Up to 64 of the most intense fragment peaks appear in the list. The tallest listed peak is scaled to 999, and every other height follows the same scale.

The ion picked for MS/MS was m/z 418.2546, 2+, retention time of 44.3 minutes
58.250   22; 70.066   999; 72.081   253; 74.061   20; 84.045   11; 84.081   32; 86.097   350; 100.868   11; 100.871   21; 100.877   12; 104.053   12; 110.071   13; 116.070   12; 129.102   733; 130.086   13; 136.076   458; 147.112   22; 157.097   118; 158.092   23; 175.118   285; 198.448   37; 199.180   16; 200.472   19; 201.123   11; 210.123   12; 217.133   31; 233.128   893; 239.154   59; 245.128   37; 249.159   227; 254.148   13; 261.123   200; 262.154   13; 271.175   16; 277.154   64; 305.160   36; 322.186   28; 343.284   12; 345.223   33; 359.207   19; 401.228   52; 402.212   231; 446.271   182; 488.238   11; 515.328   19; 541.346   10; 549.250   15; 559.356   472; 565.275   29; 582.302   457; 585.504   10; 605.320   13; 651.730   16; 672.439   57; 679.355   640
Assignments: [(74.061, "immonium T"), (86.097, "immonium L/I"), (136.076, "immonium Y"), (158.092, "y1-17"), (175.118, "y1"), (249.159, "a2"), (271.175, "y2-17"), (277.154, "b2"), (345.223, "y3"), (446.271, "y4"), (541.346, "y5-18"), (559.356, "y5"), (672.439, "y6")]
Proposed sequence: YLITGIR (secure, 99%)
From protein: Ubiquitin carboxyl-terminal hydrolase (A0A3Q0KII8)

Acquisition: The material is from Schistosoma mansoni. Sample details: material: esophageal fragment of adult worm; time: adult, 45 days after mouse infection. Protease for the digest: trypsin. Instrument used: Q Exactive HF.